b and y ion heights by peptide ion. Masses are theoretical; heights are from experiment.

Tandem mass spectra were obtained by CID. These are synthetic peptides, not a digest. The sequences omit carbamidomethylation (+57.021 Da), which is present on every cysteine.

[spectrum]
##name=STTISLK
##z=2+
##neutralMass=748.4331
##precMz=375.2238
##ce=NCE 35
Peak;Mass;abundance [%];Annotation
1;147.113;2;y1
2;189.087;37;b2
3;260.197;2;y2
4;281.184;2;y5++
5;290.135;1;b3
6;331.708;1;y6++
7;347.229;7;y3
8;403.219;1;b4
9;460.313;9;y4
10;490.251;1;b5
11;561.361;100;y5
12;603.335;1;b6
13;662.408;2;y6

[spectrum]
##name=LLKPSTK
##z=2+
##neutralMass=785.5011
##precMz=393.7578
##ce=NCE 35
Peak;Mass;abundance [%];Annotation
1;147.113;30;y1
2;227.175;25;b2
3;248.160;4;y2
4;270.181;21;b5++
5;280.674;13;y5++
6;335.193;11;y3
7;337.216;25;y6++
8;355.270;18;b3
9;432.245;55;y4
10;452.323;10;b4
11;539.355;64;b5
12;560.340;100;y5
13;640.403;27;b6
14;673.424;17;y6

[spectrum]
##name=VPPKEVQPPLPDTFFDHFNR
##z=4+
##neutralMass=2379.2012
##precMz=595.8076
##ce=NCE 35
Peak;Mass;abundance [%];Annotation
1;175.119;1;y1
2;197.128;3;b2
3;276.163;1;b5++
4;287.148;1;y4++
5;289.162;1;y2
6;294.181;1;b3
7;344.662;1;y5++
8;389.727;9;b7++
9;400.181;1;y9+++
10;418.196;1;y6++
11;422.276;1;b4
12;432.532;2;y10+++
13;436.230;1;y3
14;438.253;3;b8++
15;470.226;1;y11+++
16;486.779;1;b9++
17;491.730;1;y7++
18;542.254;4;y8++
19;543.321;5;b10++
20;551.319;1;b5
21;573.289;1;y4
22;610.637;1;y15+++
23;648.294;12;y10++
24;649.361;5;b12++
25;650.387;1;b6
26;688.316;1;y5
27;696.350;1;y17+++
28;704.836;2;y11++
29;728.701;100;y18+++
30;736.037;1;b19+++
31;753.362;12;y12++
32;761.052;7;y19+++
33;773.419;1;b14++
34;778.446;17;b7
35;801.889;47;y13++
36;835.385;1;y6
37;865.918;1;y14++
38;875.499;1;b8
39;915.452;1;y15++
40;972.996;1;b17++
41;979.973;1;y16++
42;982.453;1;y7
43;1046.531;1;b18++
44;1083.501;1;y8
45;1085.635;1;b10
46;1092.547;1;y18++
47;1103.552;1;b19++
48;1295.580;1;y10

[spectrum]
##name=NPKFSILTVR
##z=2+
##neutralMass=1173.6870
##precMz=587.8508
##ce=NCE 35
Peak;Mass;abundance [%];Annotation
1;175.119;2;y1
2;212.103;1;b2
3;274.187;2;y2
4;301.205;1;y5++
5;340.198;5;b3
6;344.195;1;b6++
7;375.235;7;y3
8;418.255;1;y7++
9;451.261;3;b8++
10;482.303;100;y8++
11;487.266;8;b4
12;488.319;10;y4
13;530.829;31;y9++
14;574.298;2;b5
15;601.403;6;y5
16;687.382;6;b6
17;688.435;34;y6
18;800.466;2;b7
19;835.504;69;y7
20;901.514;1;b8
21;963.599;11;y8
22;1000.583;2;b9
23;1060.651;1;y9

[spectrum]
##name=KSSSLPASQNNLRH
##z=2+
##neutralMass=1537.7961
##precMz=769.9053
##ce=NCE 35
Peak;Mass;abundance [%];Annotation
1;216.134;1;b2
2;303.166;1;b3
3;312.178;2;y2
4;336.190;1;b7++
5;390.198;1;b4
6;425.262;1;y3
7;434.723;1;y7++
8;470.241;1;y8++
9;503.282;13;b5
10;518.768;9;y9++
11;539.305;2;y4
12;575.310;2;y10++
13;600.335;1;b6
14;614.320;1;b12++
15;618.826;2;y11++
16;653.348;6;y5
17;662.342;8;y12++
18;671.372;4;b7
19;692.371;19;b13++
20;705.858;22;y13++
21;758.404;1;b8
22;781.406;3;y6
23;868.438;9;y7
24;886.463;1;b9
25;939.476;4;y8
26;1000.506;1;b10
27;1036.528;100;y9
28;1114.549;1;b11
29;1149.612;4;y10
30;1227.633;2;b12
31;1236.644;3;y11
32;1323.676;3;y12
33;1383.734;3;b13
34;1410.708;2;y13

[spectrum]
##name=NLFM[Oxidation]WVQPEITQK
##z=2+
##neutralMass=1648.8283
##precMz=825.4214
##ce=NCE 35
Peak;Mass;abundance [%];Annotation
1;275.171;2;y2
2;358.203;2;y6++
3;375.203;11;b3
4;376.219;25;y3
5;489.303;6;y4
6;522.238;9;b4
7;618.346;2;y5
8;638.324;5;y10++
9;708.317;20;b5
10;711.858;43;y11++
11;715.398;100;y6
12;768.400;4;y12++
13;807.386;60;b6
14;843.457;39;y7
15;935.444;47;b7
16;942.525;31;y8
17;1032.497;1;b8
18;1128.605;25;y9
19;1161.540;4;b9
20;1274.624;27;b10
21;1275.640;33;y10
22;1375.672;3;b11
23;1422.709;5;y11
24;1503.730;5;b12
25;1535.793;1;y12

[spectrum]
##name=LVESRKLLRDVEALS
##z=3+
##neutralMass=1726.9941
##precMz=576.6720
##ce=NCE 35
Peak;Mass;abundance [%];Annotation
1;213.160;3;b2
2;219.134;2;y2
3;290.171;1;y3
4;293.171;1;b5++
5;342.202;1;b3
6;357.219;1;b6++
7;395.209;1;y7++
8;413.761;1;b7++
9;419.214;1;y4
10;429.234;1;b4
11;451.751;1;y8++
12;470.303;1;b8++
13;508.293;1;y9++
14;518.282;2;y5
15;548.353;4;b9++
16;585.336;1;b5
17;605.867;5;b10++
18;633.309;1;y6
19;650.391;1;y11++
20;655.401;2;b11++
21;693.907;2;y12++
22;713.430;1;b6
23;719.922;14;b12++
24;758.428;8;y13++
25;789.410;1;y7
26;807.962;1;y14++
27;811.983;100;b14++
28;826.515;1;b7
29;902.494;1;y8
30;939.599;1;b8
31;1015.578;1;y9
32;1143.673;1;y10
33;1210.727;1;b10

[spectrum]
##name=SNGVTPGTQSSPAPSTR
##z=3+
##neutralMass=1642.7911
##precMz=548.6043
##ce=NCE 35
Peak;Mass;abundance [%];Annotation
1;175.119;1;y1
2;202.082;9;b2
3;230.629;5;y4++
4;259.104;4;b3
5;266.148;1;y5++
6;314.674;38;y6++
7;358.172;36;b4
8;358.190;36;y7++
9;363.199;1;y3
10;401.706;3;y8++
11;459.220;29;b5
12;460.251;33;y4
13;465.736;5;y9++
14;516.259;3;y10++
15;531.289;84;y5
16;556.273;1;b6
17;593.297;93;y12++
18;613.294;1;b7
19;628.341;100;y6
20;643.820;75;y13++
21;693.355;5;y14++
22;714.342;4;b8
23;715.373;9;y7
24;721.865;41;y15++
25;778.887;1;y16++
26;802.405;9;y8
27;842.400;3;b9
28;929.432;2;b10
29;930.464;1;y9
30;1016.464;8;b11
31;1184.554;1;b13
32;1185.586;1;y12

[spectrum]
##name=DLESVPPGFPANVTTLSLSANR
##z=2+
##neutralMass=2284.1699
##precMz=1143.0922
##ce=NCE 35
Peak;Mass;abundance [%];Annotation
1;358.161;1;b3
2;360.199;1;y3
3;445.193;1;b4
4;447.231;4;y4
5;544.261;5;b5
6;560.315;2;y5
7;588.323;1;y11++
8;623.841;1;y12++
9;641.314;1;b6
10;647.347;12;y6
11;672.367;1;y13++
12;738.367;1;b7
13;745.902;1;y14++
14;760.431;3;y7
15;774.412;1;y15++
16;795.388;1;b8
17;822.939;4;y16++
18;861.479;4;y8
19;920.999;12;y18++
20;942.457;14;b9
21;962.527;8;y9
22;1039.510;1;b10
23;1061.595;2;y10
24;1110.547;1;b11
25;1175.638;3;y11
26;1224.589;1;b12
27;1246.675;1;y12
28;1323.658;4;b13
29;1343.728;39;y13
30;1424.706;1;b14
31;1490.796;4;y14
32;1525.753;1;b15
33;1547.818;3;y15
34;1638.837;7;b16
35;1644.870;7;y16
36;1725.869;2;b17
37;1741.923;100;y17
38;1838.953;2;b18
39;1840.992;1;y18
40;1925.985;1;b19
41;1928.024;1;y19
42;1997.023;1;b20

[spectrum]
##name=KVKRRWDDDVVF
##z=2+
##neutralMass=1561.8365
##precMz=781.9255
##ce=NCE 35
Peak;Mass;abundance [%];Annotation
1;228.171;1;b2
2;265.155;1;y2
3;356.266;1;b3
4;364.223;1;y3
5;427.777;3;b6++
6;479.250;1;y4
7;485.291;80;b7++
8;512.367;4;b4
9;526.246;2;y8++
10;542.804;100;b8++
11;594.277;1;y5
12;600.318;88;b9++
13;604.296;1;y9++
14;649.852;16;b10++
15;668.344;7;y10++
16;668.468;7;b5
17;699.386;53;b11++
18;717.878;3;y11++
19;854.547;1;b6
20;895.383;1;y7
21;969.574;2;b7
22;1051.484;4;y8
23;1084.601;1;b8
24;1199.628;1;b9
25;1207.585;1;y9
26;1298.696;1;b10
27;1335.680;1;y10
28;1397.765;1;b11
29;1434.749;1;y11

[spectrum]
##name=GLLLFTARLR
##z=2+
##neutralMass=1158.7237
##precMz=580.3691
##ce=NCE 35
Peak;Mass;abundance [%];Annotation
1;171.113;11;b2
2;175.119;27;y1
3;284.197;100;b3
4;288.203;28;y2
5;308.698;4;y5++
6;382.232;26;y6++
7;397.281;25;b4
8;436.771;12;b8++
9;438.774;50;y7++
10;444.304;11;y3
11;493.313;9;b9++
12;495.316;81;y8++
13;515.341;39;y4
14;544.349;30;b5
15;551.858;55;y9++
16;616.389;65;y5
17;645.397;9;b6
18;716.434;12;b7
19;763.457;84;y6
20;872.535;62;b8
21;876.541;37;y7
22;985.619;79;b9
23;989.625;5;y8
24;1102.709;1;y9

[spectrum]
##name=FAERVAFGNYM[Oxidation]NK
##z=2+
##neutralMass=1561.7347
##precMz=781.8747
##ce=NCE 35
Peak;Mass;abundance [%];Annotation
1;261.156;15;y2
2;348.155;3;b3
3;408.191;13;y3
4;445.197;1;y7++
5;496.751;5;b9++
6;504.257;18;b4
7;530.250;2;y9++
8;571.254;16;y4
9;578.283;6;b10++
10;603.325;22;b5
11;608.301;25;y10++
12;651.800;80;b11++
13;672.822;14;y11++
14;674.362;68;b6
15;685.297;8;y5
16;708.340;11;y12++
17;708.822;11;b12++
18;742.319;100;y6
19;821.430;81;b7
20;878.452;19;b8
21;889.387;31;y7
22;960.424;18;y8
23;992.495;39;b9
24;1059.493;11;y9
25;1155.558;29;b10
26;1215.594;2;y10
27;1302.594;26;b11
28;1415.674;1;y12
29;1416.636;16;b12

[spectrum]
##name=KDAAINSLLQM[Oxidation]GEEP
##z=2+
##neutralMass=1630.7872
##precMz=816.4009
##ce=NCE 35
Peak;Mass;abundance [%];Annotation
1;244.129;1;b2
2;245.113;1;y2
3;315.166;2;b3
4;374.156;1;y3
5;386.203;2;b4
6;407.227;1;b8++
7;431.177;1;y4
8;463.769;1;b9++
9;499.287;12;b5
10;578.213;4;y5
11;601.316;2;b11++
12;613.330;4;b6
13;629.827;3;b12++
14;694.348;11;b13++
15;700.362;4;b7
16;706.271;9;y6
17;758.869;100;b14++
18;813.446;1;b8
19;819.355;1;y7
20;926.531;14;b9
21;932.439;2;y8
22;1019.471;5;y9
23;1054.589;9;b10
24;1133.514;6;y10
25;1201.625;5;b11
26;1246.598;2;y11
27;1258.646;4;b12
28;1317.635;1;y12
29;1387.689;11;b13
30;1388.673;7;y13
31;1503.700;1;y14
32;1516.731;3;b14

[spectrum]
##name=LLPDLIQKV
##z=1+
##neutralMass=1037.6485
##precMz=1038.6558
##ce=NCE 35
Peak;Mass;abundance [%];Annotation
1;324.228;1;b3
2;374.240;6;y3
3;439.255;20;b4
4;487.324;6;y4
5;552.339;27;b5
6;600.408;21;y5
7;665.423;43;b6
8;715.435;1;y6
9;793.482;30;b7
10;812.488;100;y7
11;921.577;21;b8
12;925.572;2;y8